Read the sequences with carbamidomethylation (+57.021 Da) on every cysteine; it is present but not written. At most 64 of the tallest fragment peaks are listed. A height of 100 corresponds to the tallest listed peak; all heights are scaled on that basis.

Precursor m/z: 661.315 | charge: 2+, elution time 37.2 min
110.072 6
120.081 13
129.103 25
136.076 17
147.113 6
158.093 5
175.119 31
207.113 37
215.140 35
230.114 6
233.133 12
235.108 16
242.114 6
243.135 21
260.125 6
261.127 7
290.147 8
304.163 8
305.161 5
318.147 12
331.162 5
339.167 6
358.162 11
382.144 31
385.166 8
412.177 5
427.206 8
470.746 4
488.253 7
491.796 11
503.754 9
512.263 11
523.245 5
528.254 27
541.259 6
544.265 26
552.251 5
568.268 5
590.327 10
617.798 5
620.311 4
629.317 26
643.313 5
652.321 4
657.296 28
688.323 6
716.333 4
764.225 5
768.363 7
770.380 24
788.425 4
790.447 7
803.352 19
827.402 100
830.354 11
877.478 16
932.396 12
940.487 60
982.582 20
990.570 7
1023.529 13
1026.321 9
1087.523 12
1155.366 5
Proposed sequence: SFM[Oxidation]LGLETHDR
Confidence: very strong, 99%
Other candidates: n/a
Modifications: oxidation on M3
Explained intensity: 66%
Bond coverage: 10 of 10
Source protein: COP9 signalosome complex subunit 5 (COPS5, Q92905)
Location: 284-294
Species: Homo sapiens
Neutral mass: 1320.615 Da
Stretches of unproven order: none
Assigned peaks: {"175.119": "y1 +R", "290.147": "y2 +D", "427.206": "y3 +H", "528.254": "y4 +T", "657.296": "y5 +E", "770.380": "y6 +L", "827.402": "y7 +G", "940.487": "y8 +L", "470.746": "y8++", "1087.523": "y9 +M[Oxidation]", "544.265": "y9++", "617.798": "y10++ +F", "235.108": "b2 +SF", "382.144": "b3 +M[Oxidation]", "552.251": "b5 +LG", "158.093": "y1-NH3", "1023.529": "y9-CH4SO", "512.263": "y9-CH4SO++", "318.147": "b3-CH4SO", "488.253": "b5-CH4SO", "207.113": "a2", "629.317": "precursor-CH4SO++", "215.140": "internal-LE-CO", "233.133": "internal-M[Oxidation]L-CO", "243.135": "internal-LE", "261.127": "internal-M[Oxidation]L", "110.072": "immonium H", "120.081": "immonium F"}
Another precursor seems to contribute: TSAALSTVGSAISR/2 at m/z 660.86, with b3 260.125, b4 331.162, y6 590.327, y8 790.447, y9 877.478

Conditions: Organism(s): Homo sapiens. Fragmented by HCD.